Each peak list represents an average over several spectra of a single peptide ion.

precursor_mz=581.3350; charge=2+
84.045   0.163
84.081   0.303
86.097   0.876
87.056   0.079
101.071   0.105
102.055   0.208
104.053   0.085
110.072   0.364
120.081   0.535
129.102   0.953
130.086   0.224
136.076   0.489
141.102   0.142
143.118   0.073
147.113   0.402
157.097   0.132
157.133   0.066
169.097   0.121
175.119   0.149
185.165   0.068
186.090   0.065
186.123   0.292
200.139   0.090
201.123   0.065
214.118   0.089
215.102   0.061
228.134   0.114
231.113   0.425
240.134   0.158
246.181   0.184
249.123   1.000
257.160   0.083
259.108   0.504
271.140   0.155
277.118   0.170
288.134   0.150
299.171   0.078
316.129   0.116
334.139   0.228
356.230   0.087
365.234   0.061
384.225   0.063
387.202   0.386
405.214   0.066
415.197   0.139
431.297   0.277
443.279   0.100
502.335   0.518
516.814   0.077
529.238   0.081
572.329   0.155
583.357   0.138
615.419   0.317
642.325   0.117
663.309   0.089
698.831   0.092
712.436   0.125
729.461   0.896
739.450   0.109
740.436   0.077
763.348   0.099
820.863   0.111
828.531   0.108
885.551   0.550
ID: EFGVNLAKVKG
Reliability: 99%
Alternative assignments: none
Modified residues: none; Formula: C53H88N14O15; Monoisotopic mass: 1160.6554 Da; Explained intensity: 67%
Annotated peaks: {"E-H2O immonium": 84.045, "K-NH3 immonium": 84.081, "L/I immonium": 86.097, "N immonium": 87.056, "a1": 102.055, "F immonium": 120.081, "internal GV-CO": 129.102, "internal GV": 157.097, "y2-H2O": 186.123, "internal AK": 200.139, "internal VN": 214.118, "internal NL": 228.134, "a2": 249.123, "b2-H2O": 259.108, "internal GVN": 271.140, "b2": 277.118, "internal NLA": 299.171, "b3-H2O": 316.129, "b3": 334.139, "y7++": 365.234, "internal GVNL": 384.225, "b4-H2O": 415.197, "y4": 431.297, "y9++": 443.279, "y5": 502.335, "y10++": 516.814, "b5-H2O": 529.238, "prec-H2O++": 572.329, "y6": 615.419, "b6-H2O": 642.325, "y7-NH3": 712.436, "y7": 729.461, "y8": 828.531, "y9": 885.551}

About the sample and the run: The sample was taken from Escherichia coli. Fragmented by HCD.